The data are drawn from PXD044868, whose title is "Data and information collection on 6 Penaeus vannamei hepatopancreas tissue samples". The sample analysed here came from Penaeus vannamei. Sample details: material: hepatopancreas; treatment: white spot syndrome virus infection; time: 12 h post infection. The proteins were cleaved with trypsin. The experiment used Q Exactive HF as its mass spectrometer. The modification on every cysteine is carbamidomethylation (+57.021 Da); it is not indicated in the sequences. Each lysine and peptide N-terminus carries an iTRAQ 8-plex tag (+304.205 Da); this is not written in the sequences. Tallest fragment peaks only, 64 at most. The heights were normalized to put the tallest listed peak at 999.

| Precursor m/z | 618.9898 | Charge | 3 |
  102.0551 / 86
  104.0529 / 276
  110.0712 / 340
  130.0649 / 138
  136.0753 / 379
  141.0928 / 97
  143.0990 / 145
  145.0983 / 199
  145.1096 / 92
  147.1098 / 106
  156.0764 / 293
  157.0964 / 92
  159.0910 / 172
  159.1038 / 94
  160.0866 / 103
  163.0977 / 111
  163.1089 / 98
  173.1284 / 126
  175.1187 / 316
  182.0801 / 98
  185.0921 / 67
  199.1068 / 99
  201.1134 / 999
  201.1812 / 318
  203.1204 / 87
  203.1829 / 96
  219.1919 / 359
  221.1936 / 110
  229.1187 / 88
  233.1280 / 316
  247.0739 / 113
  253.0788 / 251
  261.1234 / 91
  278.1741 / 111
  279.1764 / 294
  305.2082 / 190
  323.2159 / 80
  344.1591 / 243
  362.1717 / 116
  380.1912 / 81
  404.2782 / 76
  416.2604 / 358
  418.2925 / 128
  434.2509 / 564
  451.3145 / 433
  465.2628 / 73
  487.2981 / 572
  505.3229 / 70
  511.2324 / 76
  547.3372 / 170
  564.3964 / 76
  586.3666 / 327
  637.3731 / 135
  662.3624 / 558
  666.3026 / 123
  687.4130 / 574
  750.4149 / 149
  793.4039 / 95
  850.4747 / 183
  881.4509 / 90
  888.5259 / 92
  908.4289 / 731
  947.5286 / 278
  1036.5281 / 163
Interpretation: ELDMDPYTVAGLAR [high, 99%]
Monoisotopic mass: 1853.9500 Da
Precursor error: -1.3 ppm
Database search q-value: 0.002
From protein: ubiquitinyl hydrolase 1 (C7M84_018396, A0A423SHS6)
Protein positions: 1785-1798
Precursor neutral mass: 1853.948 Da
Explained peaks:
imm(E)	102.0551
imm(M)	104.0529
imm(Y)	136.0753
y1	175.1187
LD internal	229.1187
PY-CO internal	233.1280
DM internal	247.0739
PY internal	261.1234
PYT-H2O internal	344.1591
PYT internal	362.1717
y4	416.2604
b1	434.2509
y9-H2O^2+	465.2628
y5	487.2981
b2	547.3372
y6	586.3666
b3	662.3624
y7	687.4130
b4	793.4039
y8	850.4747
b5	908.4289
y9	947.5286